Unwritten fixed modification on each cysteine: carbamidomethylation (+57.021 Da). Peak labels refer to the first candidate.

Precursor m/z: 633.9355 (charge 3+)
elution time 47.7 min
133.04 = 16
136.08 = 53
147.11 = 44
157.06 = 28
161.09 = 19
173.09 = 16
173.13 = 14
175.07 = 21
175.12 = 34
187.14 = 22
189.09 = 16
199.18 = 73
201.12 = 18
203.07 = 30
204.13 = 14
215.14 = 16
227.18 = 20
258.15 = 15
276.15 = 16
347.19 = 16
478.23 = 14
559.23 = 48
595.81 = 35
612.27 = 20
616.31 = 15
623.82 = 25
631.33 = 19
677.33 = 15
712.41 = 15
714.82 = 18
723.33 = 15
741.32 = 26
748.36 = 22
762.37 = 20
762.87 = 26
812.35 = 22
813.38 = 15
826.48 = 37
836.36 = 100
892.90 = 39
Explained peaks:
  147.11 y1 +K
  204.13 y2 +G
  612.27 y5 +NFM[Oxidation]
  741.32 y6 +E
  812.35 y7 +A
  203.07 b2 +SD
  677.33 y6-CH4SO
  748.36 y7-CH4SO
  175.07 a2
  133.04 imm(C(cam))
  136.08 imm(Y)
Best hit: SDEGKYTCFAENFM[Oxidation]GK
Conf.: 0.90
Theoretical neutral mass: 1898.7815 Da | Mass error: +1.7 ppm | Share of listed intensity explained: 27%

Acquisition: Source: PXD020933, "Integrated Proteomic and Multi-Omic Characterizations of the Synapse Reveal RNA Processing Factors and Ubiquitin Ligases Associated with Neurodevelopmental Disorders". Organisms in this study: Homo sapiens and Mus musculus. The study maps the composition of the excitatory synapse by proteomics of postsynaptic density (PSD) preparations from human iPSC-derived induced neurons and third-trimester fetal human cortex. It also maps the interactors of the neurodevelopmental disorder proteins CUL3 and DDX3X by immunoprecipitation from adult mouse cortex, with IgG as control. The sample: strain: hiPSC-derived induced neurons; material: induced neurons; time: 3 weeks; extract: postsynaptic density fraction. Digestion protease: trypsin. The fragmentation method was HCD, and the measurements were made on Q Exactive.